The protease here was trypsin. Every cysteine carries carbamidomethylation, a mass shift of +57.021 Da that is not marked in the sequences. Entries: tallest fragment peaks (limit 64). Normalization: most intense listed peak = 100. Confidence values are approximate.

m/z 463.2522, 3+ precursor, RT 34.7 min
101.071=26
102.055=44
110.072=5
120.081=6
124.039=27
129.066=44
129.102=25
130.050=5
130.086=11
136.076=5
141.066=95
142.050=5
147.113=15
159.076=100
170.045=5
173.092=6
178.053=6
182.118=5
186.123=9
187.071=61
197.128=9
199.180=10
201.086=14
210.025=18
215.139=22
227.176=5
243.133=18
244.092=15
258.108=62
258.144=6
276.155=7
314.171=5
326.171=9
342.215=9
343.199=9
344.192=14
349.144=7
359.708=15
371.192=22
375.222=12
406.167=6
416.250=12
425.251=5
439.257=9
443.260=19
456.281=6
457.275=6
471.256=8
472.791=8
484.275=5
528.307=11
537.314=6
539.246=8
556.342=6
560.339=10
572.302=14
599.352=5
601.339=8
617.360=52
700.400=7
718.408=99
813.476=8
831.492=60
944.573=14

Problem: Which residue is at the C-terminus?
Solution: Lysine, written K.

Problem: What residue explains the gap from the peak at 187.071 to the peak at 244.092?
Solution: The match is glycine (G): gap 57.021, residue mass 57.021.

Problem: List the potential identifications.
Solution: GEGAELLTGGKVEK, probability 99%

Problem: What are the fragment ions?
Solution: y1 +K 147.113 | y2 +E 276.155 | y3 +V 375.222 | y5 +GK 560.339 | y6 +G 617.360 | y7 +T 718.408 | y7²⁺ 359.708 | y8 +L 831.492 | y8²⁺ 416.250 | y9 +L 944.573 | y9²⁺ 472.791 | y10²⁺ +E 537.314 | y12²⁺ +GA 601.339 | b2 +GE 187.071 | b3 +G 244.092 | y1-H2O 129.102 | y1-NH3 130.086 | y2-H2O 258.144 | y6-H2O 599.352 | y7-H2O 700.400 | y8-H2O 813.476 | y10-H2O²⁺ 528.307 | b6-H2O 539.246 | a2 159.076 | int. GA-CO 101.071 | int. GA 129.066 | int. AE-CO 173.092 | int. GK 186.123 | int. LT-H2O 197.128 | int. LL-CO 199.180 | int. AE 201.086 | int. LT 215.139 | int. LL 227.176 | int. EL 243.133 | int. EGA 258.108 | int. AEL 314.171 | int. GGKV 342.215 | int. TGGK 344.192 | int. GAEL 371.192 | Imm-E 102.055

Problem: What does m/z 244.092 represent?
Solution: Ion b3 is the peak at m/z 244.092: the first 3 residues (GEG), charge 1+.

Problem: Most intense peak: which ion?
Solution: Ion a2 is the peak at m/z 159.076: the first 2 residues (GE), charge 1+, minus CO.